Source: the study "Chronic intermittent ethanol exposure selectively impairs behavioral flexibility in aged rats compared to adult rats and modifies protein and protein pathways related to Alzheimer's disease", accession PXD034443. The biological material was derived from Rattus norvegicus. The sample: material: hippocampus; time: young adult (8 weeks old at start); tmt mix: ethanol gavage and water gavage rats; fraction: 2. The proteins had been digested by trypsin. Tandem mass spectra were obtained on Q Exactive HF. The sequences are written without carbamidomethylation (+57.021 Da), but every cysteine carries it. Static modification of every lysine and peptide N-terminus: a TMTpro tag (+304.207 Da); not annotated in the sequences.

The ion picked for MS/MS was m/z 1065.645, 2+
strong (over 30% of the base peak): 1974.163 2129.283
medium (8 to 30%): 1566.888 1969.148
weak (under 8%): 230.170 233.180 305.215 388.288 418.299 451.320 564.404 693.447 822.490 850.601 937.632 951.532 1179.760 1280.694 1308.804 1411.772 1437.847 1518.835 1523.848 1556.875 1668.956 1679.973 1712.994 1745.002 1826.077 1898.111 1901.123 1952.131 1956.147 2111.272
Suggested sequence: IKSEIEEELK
Estimated confidence: almost certain
Mods: only the fixed ones
Monoisotopic mass: 2129.2765 Da
Share of listed intensity explained: 24%
Measured neutral mass: 2129.275 Da
Peak assignments: 305.215 -> tag ion, 418.299 -> b1, 451.320 -> y1, 564.404 -> y2, 693.447 -> y3, 822.490 -> y4, 850.601 -> b2, 937.632 -> b3, 951.532 -> y5, 1179.760 -> b5, 1280.694 -> y8, 1308.804 -> b6, 1437.847 -> b7, 1566.888 -> b8, 1679.973 -> b9, 1712.994 -> y9